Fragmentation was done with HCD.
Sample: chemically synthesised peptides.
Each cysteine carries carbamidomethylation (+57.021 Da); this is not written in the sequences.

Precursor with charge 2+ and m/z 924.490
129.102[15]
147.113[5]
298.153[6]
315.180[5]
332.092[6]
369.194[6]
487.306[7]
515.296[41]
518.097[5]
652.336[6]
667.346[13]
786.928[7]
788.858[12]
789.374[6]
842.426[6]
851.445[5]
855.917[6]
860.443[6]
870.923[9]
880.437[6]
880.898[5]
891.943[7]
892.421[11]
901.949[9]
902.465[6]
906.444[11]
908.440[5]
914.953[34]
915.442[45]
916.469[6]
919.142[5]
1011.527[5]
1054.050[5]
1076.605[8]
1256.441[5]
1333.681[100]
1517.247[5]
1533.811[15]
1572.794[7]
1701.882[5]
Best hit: KWSIPCPLTLNYVEK - 99%
Modified residues: only the fixed ones
Chemical formula: C86H134N20O23S
Bonds covered: 7 of 14
Neutral mass: 1846.965 Da
Residues whose order the peaks leave open: S3-I4, P5-C6, P7-L10, N11-V13
Annotated peaks:
129.102[15] y1-H2O
147.113[5] y1
298.153[6] b2-NH3
315.180[5] b2
332.092[6] ?
369.194[6] ?
487.306[7] a4
515.296[41] b4
518.097[5] ?
652.336[6] y5
667.346[13] y11++
786.928[7] b13++
788.858[12] ?
789.374[6] ?
842.426[6] b14-H2O++
851.445[5] b14++
855.917[6] ?
860.443[6] y14++
870.923[9] ?
880.437[6] ?
880.898[5] ?
891.943[7] ?
892.421[11] ?
901.949[9] ?
902.465[6] ?
906.444[11] ?
908.440[5] ?
914.953[34] ?
915.442[45] ?
916.469[6] ?
919.142[5] ?
1011.527[5] ?
1054.050[5] ?
1076.605[8] y9
1256.441[5] ?
1333.681[100] y11
1517.247[5] ?
1533.811[15] y13
1572.794[7] b13
1701.882[5] b14